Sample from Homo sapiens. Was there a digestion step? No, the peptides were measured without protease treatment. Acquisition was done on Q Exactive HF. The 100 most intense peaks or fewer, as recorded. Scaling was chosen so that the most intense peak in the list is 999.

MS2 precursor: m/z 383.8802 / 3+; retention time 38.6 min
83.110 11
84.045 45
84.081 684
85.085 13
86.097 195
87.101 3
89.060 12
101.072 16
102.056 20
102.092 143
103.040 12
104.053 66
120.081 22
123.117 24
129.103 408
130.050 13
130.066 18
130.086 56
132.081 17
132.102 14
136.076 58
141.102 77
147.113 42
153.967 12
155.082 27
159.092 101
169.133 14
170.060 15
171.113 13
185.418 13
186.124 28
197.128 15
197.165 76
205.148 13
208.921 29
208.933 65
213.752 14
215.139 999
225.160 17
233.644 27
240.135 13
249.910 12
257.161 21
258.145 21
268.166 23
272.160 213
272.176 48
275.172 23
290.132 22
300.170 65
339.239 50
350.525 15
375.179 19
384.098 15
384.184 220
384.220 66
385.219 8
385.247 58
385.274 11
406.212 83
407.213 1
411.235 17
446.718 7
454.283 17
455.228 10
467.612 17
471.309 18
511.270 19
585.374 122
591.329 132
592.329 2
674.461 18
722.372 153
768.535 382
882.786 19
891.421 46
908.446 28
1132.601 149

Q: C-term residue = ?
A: Lysine, K.

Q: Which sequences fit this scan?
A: KIWMGKMQK
P(correct): 0.99

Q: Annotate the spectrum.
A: 84.081 (immonium K-NH3) | 129.103 (y1-H2O) | 86.097 (immonium L/I) | 722.372 (y6) | 591.329 (y5) | 159.092 (immonium W) | 406.212 (y3) | 104.053 (immonium M) | 130.086 (y1-NH3) | 891.421 (y7-NH3) | 84.045 (immonium Q-NH3) | 147.113 (y1) | 908.446 (y7) | 275.172 (y2) | 258.145 (y2-NH3) | 257.161 (y2-H2O) | 511.270 (y8++) | 225.160 (b2-NH3) | 411.235 (b3-NH3) | 101.072 (immonium Q) | 85.085 (immonium K-NH3 13C) | 87.101 (immonium L/I 13C) | 592.329 (y5 13C) | 407.213 (y3 13C)

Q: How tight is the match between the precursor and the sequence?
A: That is an error of -0.9 ppm, since the calculated m/z is 383.8806.